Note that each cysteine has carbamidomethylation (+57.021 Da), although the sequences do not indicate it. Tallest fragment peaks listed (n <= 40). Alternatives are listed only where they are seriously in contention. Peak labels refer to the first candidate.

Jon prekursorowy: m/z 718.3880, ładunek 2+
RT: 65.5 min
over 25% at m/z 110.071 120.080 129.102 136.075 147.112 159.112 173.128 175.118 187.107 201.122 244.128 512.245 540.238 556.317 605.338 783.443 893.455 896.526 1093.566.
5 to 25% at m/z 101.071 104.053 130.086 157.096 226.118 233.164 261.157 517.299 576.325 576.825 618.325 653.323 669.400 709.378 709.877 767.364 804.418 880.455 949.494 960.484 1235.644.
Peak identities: y1 +R (175.118), y5 (556.317), y6 +L (669.400), y7 +N (783.443), y8 +I (896.526), y9++ +H (517.299), y11 +SD (1235.644), y11++ (618.325), b2 +SL (201.122), b5 +SDH (540.238), b6 +I (653.323), b7 +N (767.364), b8 +L (880.455), a2 (173.128), a5 (512.245), precursor-H2O++ (709.378), int. GV-CO (129.102), int. GV (157.096), int. PQ (226.118), imm Q (101.071), imm H (110.071), precursor-H2O++ 13C (709.877)
Interpretation: SLSDHINLPQGVR [0.99]
Molecular formula: C61H102N20O20; Monoisotopic mass: 1434.7579 Da; Mass error: +2.5 ppm; Bond coverage: 7 of 12; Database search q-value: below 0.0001; Protein match: Doublecortin domain-containing protein (dcx, A0A671YP67); Taxon: Sparus aurata; Order not fixed by the main ion series: S1-L2, S3-D4, P9-V12

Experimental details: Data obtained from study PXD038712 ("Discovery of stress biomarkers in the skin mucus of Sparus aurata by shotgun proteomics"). The sample is from Sparus aurata. Conditions of this sample: material: skin mucus; treatment: hypoxia. The protease used was trypsin. Measured on Q Exactive.